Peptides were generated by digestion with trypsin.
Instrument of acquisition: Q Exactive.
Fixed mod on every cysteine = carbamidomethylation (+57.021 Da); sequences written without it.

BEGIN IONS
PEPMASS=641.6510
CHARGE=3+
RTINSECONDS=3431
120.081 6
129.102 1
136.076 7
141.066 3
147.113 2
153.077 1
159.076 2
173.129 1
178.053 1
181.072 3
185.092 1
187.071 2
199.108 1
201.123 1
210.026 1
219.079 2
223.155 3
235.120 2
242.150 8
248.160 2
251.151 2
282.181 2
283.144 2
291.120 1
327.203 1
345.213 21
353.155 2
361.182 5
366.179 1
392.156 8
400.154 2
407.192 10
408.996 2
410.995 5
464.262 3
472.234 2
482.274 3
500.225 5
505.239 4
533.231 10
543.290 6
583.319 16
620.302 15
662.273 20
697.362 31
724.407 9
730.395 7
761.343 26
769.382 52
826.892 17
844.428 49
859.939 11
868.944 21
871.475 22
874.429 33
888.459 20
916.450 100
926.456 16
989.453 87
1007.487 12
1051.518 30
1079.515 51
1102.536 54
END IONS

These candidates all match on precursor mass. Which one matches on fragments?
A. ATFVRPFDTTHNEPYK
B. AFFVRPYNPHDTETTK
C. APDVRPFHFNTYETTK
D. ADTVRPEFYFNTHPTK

Best fit: D
The counts of b and y ions that match are 3 for A, 4 for B, 3 for C and 15 for D.

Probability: 0.99
Marked peaks:
147.113	y1
248.160	y2
345.213	y3
482.274	y4
583.319	y5
697.362	y6
844.428	y7
1007.487	y8
868.944	y14(2+)
926.456	y15(2+)
187.071	b2
543.290	b5
769.382	b7
916.450	b8
1079.515	b9
129.102	y1-H2O
327.203	y3-H2O
464.262	y4-H2O
859.939	y14-H2O(2+)
159.076	a2
888.459	a8
1051.518	a9
173.129	int(TV-CO)
199.108	int(PT)
201.123	int(TV)
235.120	int(HP)
353.155	int(NTH)
500.225	int(FNTH)
120.081	imm. F
136.076	imm. Y